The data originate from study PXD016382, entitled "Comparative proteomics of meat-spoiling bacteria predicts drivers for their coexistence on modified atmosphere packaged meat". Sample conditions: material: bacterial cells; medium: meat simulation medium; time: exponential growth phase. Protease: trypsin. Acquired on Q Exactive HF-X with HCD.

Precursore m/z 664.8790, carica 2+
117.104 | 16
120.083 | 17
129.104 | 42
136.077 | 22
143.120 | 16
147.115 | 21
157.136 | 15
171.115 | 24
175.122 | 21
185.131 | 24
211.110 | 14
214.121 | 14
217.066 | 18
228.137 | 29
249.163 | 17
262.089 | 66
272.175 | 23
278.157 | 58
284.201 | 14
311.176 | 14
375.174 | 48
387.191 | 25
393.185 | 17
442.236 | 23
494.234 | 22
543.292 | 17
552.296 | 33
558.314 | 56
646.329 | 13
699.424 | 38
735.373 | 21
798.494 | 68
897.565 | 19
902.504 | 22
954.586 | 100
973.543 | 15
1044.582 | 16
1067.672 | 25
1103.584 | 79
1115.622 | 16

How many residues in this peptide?
Its length is 12 residues.

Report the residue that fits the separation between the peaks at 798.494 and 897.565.
The distance between the peaks is 99.071, which fits the residue mass of valine (V), 99.068.

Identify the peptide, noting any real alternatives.
M[Oxidation]NLGVVTLNVPR
Assignment confidence: high, 99%

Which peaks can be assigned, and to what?
* 954.59 = y9+
* 798.49 = y7+
* 262.09 = b2+
* 375.17 = b3+
* 699.42 = y6+
* 1067.67 = y10+
* 272.18 = y2+
* 175.12 = y1+
* 897.57 = y8+
* 311.18 = b3-CH4SO+

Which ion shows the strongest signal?
The signal at m/z 954.586 corresponds to y9+, namely the last 9 residues (GVVTLNVPR), charge 1+.

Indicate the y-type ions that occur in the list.
y1, y2, y6, y7, y8, y9 and y10.